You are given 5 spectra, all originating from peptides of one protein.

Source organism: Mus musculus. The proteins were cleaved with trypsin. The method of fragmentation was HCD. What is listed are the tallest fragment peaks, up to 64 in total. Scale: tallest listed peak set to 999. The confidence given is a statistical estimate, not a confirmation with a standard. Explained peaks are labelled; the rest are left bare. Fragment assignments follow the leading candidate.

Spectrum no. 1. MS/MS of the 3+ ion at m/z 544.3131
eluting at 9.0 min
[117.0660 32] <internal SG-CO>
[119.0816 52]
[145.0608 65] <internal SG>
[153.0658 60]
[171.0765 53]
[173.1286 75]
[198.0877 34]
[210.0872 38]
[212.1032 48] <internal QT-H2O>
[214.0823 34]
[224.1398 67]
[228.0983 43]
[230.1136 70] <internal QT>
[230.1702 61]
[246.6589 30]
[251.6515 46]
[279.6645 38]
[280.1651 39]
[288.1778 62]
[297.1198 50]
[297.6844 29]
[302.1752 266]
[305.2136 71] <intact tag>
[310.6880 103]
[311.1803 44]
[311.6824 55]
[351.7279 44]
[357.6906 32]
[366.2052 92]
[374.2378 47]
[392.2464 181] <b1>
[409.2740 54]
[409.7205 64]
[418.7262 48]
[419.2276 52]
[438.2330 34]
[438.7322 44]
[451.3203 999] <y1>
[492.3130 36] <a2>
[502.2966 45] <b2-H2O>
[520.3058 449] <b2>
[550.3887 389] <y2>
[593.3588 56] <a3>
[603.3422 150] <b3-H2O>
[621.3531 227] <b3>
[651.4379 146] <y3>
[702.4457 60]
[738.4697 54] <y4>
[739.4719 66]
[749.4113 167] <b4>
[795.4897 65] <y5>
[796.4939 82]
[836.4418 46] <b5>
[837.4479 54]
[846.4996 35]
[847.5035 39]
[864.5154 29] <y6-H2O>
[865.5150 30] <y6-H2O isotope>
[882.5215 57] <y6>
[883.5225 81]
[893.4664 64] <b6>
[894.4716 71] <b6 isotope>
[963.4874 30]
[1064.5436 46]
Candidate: [TMTpro]-SQTQSGSTVK[TMTpro]
Probability: 0.99

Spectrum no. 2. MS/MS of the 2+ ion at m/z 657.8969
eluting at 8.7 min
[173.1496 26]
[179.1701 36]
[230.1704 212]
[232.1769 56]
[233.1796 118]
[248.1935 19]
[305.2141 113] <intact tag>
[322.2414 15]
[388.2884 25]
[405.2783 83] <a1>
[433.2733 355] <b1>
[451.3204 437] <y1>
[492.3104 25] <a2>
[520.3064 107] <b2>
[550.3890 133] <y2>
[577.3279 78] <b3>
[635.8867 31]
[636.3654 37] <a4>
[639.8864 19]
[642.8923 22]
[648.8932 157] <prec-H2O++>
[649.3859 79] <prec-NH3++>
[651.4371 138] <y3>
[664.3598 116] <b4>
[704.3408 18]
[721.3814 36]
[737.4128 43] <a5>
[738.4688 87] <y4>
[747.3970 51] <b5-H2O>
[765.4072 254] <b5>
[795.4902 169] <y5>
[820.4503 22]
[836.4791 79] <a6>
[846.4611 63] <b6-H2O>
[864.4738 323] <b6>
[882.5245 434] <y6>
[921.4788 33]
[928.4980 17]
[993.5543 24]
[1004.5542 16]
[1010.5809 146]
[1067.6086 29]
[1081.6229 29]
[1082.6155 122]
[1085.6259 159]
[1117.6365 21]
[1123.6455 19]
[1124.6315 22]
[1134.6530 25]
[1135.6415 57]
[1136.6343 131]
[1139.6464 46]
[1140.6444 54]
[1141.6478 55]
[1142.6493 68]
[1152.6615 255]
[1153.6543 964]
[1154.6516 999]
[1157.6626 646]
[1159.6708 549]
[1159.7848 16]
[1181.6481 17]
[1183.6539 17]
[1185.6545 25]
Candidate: [TMTpro]-QSGSTVK[TMTpro]
Probability: 0.99

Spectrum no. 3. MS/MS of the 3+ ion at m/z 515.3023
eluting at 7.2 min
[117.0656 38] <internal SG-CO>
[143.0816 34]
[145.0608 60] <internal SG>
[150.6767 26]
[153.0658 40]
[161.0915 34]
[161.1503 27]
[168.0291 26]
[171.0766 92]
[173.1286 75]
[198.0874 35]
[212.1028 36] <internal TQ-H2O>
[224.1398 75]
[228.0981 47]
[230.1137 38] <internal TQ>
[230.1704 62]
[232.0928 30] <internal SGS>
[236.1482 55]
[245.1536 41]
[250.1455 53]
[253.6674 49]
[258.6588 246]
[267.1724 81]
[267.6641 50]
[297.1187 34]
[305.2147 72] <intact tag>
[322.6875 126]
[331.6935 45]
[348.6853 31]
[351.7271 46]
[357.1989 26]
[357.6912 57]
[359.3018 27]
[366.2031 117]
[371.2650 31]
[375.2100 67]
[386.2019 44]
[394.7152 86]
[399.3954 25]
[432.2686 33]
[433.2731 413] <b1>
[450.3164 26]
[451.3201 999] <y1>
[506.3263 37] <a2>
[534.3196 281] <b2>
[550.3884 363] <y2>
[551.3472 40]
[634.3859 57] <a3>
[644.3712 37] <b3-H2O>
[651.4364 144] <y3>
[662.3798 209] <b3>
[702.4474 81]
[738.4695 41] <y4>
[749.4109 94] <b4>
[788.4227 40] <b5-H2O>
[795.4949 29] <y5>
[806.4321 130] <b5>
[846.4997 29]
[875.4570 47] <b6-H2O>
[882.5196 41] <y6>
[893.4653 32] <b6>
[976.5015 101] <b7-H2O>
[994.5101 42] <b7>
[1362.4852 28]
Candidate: [TMTpro]-QTQSGSTVK[TMTpro]
Probability: 0.99

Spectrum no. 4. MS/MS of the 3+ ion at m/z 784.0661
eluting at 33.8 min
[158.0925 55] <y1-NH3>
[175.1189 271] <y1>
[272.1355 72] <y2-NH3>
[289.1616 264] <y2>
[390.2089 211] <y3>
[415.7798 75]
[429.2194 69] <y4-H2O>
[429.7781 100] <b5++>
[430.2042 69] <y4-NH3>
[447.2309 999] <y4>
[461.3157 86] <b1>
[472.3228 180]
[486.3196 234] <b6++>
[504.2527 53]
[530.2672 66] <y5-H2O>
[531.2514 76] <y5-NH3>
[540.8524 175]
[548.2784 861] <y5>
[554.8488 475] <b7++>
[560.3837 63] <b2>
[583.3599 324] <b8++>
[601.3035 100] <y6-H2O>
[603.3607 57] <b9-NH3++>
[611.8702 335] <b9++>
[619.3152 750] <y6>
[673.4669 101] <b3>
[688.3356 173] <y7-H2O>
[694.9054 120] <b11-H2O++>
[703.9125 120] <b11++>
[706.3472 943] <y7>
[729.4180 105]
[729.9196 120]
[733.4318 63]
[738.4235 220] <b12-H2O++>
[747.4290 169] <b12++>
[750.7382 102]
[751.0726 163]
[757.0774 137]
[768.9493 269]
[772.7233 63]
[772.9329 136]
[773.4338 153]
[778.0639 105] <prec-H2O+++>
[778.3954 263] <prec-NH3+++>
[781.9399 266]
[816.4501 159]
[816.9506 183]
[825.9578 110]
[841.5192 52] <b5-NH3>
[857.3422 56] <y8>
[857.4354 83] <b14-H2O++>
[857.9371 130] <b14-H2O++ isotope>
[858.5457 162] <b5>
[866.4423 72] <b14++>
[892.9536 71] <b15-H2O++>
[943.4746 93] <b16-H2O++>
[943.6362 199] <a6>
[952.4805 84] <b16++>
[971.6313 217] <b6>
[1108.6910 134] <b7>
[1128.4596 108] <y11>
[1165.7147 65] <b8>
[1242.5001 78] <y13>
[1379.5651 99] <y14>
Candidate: [TMTpro]-RVLGQLHGGPSSC[Trioxidation]SATGTNR
Probability: 0.90

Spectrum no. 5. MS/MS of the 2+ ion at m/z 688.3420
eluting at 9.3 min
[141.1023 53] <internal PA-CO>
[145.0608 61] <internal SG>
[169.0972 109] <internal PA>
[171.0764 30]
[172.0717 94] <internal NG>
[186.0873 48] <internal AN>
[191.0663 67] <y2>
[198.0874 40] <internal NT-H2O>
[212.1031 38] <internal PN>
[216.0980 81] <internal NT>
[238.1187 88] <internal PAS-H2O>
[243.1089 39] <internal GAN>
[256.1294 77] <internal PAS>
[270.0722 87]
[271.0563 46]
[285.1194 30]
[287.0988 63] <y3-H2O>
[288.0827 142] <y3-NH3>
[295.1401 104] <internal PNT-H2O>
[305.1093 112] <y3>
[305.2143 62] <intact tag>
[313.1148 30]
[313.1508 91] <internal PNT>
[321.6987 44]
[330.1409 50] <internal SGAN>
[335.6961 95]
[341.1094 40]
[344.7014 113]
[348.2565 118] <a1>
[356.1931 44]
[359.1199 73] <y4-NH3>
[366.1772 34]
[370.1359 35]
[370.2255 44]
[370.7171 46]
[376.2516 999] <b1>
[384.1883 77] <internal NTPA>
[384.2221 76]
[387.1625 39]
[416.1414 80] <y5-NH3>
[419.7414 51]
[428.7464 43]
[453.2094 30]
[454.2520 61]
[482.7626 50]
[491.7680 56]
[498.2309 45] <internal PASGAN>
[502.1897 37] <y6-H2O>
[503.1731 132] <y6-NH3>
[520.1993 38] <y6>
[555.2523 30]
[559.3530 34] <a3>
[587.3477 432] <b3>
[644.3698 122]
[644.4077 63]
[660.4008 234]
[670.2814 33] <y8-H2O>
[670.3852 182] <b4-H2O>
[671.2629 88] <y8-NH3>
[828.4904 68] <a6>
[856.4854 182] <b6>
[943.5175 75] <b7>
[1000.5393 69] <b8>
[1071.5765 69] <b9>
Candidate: [TMTpro]-APNTPASGANGD
Probability: 0.99

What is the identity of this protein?
Protease 1 (P15636, Achromobacter lyticus).

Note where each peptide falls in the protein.
APNTPASGANGD (287-298), SQTQSGSTVK (302-311), QTQSGSTVK (303-311), QSGSTVK (305-311), RVLGQLHGGPSSCSATGTNR (409-428).

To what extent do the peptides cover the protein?
6% coverage, from 42 of 653 residues.